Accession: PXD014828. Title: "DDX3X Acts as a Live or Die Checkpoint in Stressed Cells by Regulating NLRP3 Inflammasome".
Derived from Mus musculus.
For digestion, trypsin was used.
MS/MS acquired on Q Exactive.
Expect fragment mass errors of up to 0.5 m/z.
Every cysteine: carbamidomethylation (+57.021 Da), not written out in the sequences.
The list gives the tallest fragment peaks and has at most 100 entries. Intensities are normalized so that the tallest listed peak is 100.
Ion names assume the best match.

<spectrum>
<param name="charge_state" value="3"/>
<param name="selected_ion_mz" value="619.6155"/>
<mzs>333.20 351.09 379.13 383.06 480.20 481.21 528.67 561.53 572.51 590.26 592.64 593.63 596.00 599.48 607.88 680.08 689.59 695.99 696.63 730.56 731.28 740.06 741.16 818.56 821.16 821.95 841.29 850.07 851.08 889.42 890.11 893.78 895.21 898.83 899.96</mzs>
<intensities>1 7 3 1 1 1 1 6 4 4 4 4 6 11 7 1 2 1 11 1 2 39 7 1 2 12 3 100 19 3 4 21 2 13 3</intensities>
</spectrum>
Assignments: y(8)++ (572.51), y(11)++ +TFS (740.06), y(13)++ +GY (850.07), y(14)++ +S (893.78), b(4) (379.13)
Top hit: ASGYTFSSYWM(ox)NWIK
Certainty: 95%
Molecular formula: C88H117N19O24S
Theoretical neutral mass: 1855.8240 Da
Precursor mass error: +0.4 ppm
Cleavages seen: 4 of 14
Source protein: MAb 6H10 heavy chain (VH-CH1, A0A0U5BRI3)
Residues: 43-57
Protein's organism: Mus musculus
Neutral mass: 1855.825 Da
Stretches of unproven order: G3-Y4, T5-S7, S8-K15